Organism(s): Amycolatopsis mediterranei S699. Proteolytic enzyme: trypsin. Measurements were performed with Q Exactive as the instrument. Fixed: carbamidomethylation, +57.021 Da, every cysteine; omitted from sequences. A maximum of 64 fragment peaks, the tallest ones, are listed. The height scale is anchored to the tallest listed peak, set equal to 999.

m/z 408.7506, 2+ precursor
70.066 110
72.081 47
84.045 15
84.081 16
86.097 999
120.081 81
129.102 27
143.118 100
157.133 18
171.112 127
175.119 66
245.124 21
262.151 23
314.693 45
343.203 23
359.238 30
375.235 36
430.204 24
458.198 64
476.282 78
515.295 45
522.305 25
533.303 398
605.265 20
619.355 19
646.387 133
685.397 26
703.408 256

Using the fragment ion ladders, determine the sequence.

With a charge of 2+, the precursor at m/z 408.7506 amounts to 815.487 Da as a neutral molecule.

y series read C-terminus first; origin at water plus a proton (19.018):
y1 175.119: +156.101 = R
y2 262.151: +87.032 = S
y3 375.235: +113.084 = L/I
y4 476.282: +101.047 = T
y5 533.303: +57.021 = G
y6 646.387: +113.084 = L/I
y7 703.408: +57.021 = G
The last y ion falls 113.09 short of MH+, which corresponds to L/I

Sequence matched: LGLGTLSR (theoretical mass 815.487 Da). These steps cannot tell L from I.

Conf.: almost certain
Fragment ions: imm. L/I at 86.097; y5 at 533.303; y7 at 703.408; y6 at 646.387; b2 at 171.112; a2 at 143.118; y4 at 476.282; y1 at 175.119; y5-18 at 515.295; y6-18^2 at 314.693; y3 at 375.235; y7-18 at 685.397; y2 at 262.151; y7-18^2 at 343.203; y2-17 at 245.124